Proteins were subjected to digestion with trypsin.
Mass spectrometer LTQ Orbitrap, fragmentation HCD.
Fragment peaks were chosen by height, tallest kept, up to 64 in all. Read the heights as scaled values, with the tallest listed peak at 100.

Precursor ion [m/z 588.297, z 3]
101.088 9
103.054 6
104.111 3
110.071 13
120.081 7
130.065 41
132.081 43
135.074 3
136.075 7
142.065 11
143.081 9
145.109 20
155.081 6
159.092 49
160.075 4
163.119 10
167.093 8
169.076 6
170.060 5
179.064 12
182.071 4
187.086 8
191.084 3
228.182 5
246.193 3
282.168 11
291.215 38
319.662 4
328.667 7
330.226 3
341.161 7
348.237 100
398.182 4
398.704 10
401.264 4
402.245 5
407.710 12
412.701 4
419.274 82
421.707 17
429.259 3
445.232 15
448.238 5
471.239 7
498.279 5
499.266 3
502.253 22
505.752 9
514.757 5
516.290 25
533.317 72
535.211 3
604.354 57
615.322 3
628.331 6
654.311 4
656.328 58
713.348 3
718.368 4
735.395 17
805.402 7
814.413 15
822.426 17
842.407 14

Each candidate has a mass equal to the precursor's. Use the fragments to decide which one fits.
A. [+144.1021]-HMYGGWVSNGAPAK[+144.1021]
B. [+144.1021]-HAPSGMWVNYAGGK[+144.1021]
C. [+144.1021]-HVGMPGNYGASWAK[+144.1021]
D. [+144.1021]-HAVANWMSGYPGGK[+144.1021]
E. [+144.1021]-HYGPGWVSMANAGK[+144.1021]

Candidate E.

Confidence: confident, 99%
Matched peaks: {"348.237": "y2+", "419.274": "y3+", "533.317": "y4+", "656.328": "b5+", "604.354": "y5+", "159.092": "immonium W", "291.215": "y1+", "516.290": "y4-NH3+", "502.253": "b3+", "145.109": "cleaved tag", "421.707": "b6++", "822.426": "y7+", "735.395": "y6+", "445.232": "b2+", "814.413": "a6+", "842.407": "b6+", "110.071": "immonium H", "282.168": "b1+", "505.752": "b8-H2O++", "341.161": "internal-PGW", "328.667": "b5++", "805.402": "y7-NH3+", "136.075": "immonium Y", "471.239": "b7++", "155.081": "internal-GP", "628.331": "a5+", "514.757": "b8++", "402.245": "y3-NH3+", "398.182": "internal-GPGW", "401.264": "y3-H2O+", "319.662": "b5-H2O++", "412.701": "b6-H2O++", "718.368": "y6-NH3+", "330.226": "y2-H2O+"}